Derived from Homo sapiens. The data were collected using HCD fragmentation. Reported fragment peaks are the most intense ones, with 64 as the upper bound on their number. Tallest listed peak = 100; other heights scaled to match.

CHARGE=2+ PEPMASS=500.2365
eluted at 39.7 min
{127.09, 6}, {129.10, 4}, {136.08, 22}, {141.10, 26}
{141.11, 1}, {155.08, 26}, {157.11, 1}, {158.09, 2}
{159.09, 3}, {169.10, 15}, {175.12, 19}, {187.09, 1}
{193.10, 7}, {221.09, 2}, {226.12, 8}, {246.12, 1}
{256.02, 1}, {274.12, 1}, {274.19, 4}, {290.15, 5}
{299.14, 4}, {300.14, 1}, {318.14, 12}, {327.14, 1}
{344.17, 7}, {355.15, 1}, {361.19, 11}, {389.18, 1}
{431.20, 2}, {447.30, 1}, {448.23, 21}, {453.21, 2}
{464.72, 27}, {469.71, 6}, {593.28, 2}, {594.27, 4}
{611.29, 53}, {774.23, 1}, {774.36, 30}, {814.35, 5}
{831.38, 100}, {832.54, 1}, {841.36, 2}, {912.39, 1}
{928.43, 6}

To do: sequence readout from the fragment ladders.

At charge 2+, a precursor m/z of 500.2365 gives a neutral mass of 998.458 Da.

From a start of water plus a proton (19.018), the y ions read from the C-terminal end:
y1 175.12: +156.10 = R
y3 448.23: +273.11 = a gap (could be C(+57.02) + L/I, or S + W, in either order)
y4 611.29: +163.06 = Y
y5 774.36: +163.07 = Y
y6 831.38: +57.02 = G
y7 928.43: +97.05 = P
From the last y ion to the whole peptide (MH+): 71.04 = A

Starting from a proton (1.007), the b series reads from the N-terminus:
b2 169.10: +168.09 = a gap (could be A + P, in either order)
b3 226.12: +57.02 = G
b4 389.18: +163.06 = Y

These singly charged ions give only part of the sequence: APGYY<gap 273.11>R.

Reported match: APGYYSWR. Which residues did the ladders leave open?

SW weighs 273.111, for the gap of 273.11.
The peptide's calculated mass is 998.461 Da.

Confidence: 0.99
Matched peaks: 127.09 (internal PG-CO); 136.08 (imm(Y)); 141.10 (a2); 155.08 (internal PG); 157.11 (y1-H2O); 158.09 (y1-NH3); 159.09 (imm(W)); 169.10 (b2); 175.12 (y1); 193.10 (internal GY-CO); 221.09 (internal GY); 226.12 (b3); 246.12 (internal SW-CO); 274.12 (internal SW); 318.14 (internal PGY); 344.17 (y2-NH3); 361.19 (a4); 389.18 (b4); 431.20 (y3-NH3); 448.23 (y3); 464.72 (y7^2); 593.28 (y4-H2O); 611.29 (y4); 774.36 (y5); 814.35 (y6-NH3); 831.38 (y6); 928.43 (y7)